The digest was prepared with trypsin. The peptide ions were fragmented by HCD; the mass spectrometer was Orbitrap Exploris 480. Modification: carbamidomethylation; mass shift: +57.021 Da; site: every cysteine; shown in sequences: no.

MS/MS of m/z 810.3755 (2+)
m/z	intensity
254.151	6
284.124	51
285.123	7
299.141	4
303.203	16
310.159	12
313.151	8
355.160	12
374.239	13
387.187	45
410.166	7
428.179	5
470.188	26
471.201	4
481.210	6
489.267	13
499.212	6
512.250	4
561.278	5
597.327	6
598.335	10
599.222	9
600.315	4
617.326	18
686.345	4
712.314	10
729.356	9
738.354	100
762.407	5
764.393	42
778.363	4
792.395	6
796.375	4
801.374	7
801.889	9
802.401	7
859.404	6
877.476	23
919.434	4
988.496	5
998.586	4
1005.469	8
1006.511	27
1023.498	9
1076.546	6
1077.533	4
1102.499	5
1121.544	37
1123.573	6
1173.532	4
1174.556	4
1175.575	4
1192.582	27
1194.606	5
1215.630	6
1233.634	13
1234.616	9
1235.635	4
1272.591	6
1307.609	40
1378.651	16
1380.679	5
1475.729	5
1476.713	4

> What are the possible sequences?
  GSPADADELFQDAVGK (0.90)

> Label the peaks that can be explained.
284.124 int PAD, 303.203 y3, 313.151 b4, 355.160 int PADA, 374.239 y4, 410.166 b5-H2O, 428.179 b5, 470.188 int PADAD, 481.210 b6-H2O, 489.267 y5, 499.212 b6, 561.278 y10++, 617.326 y6, 729.356 y14-H2O++, 738.354 y14++, 764.393 y7, 801.374 precursor-H2O++, 877.476 y8, 1006.511 y9, 1121.544 y10, 1192.582 y11, 1307.609 y12, 1378.651 y13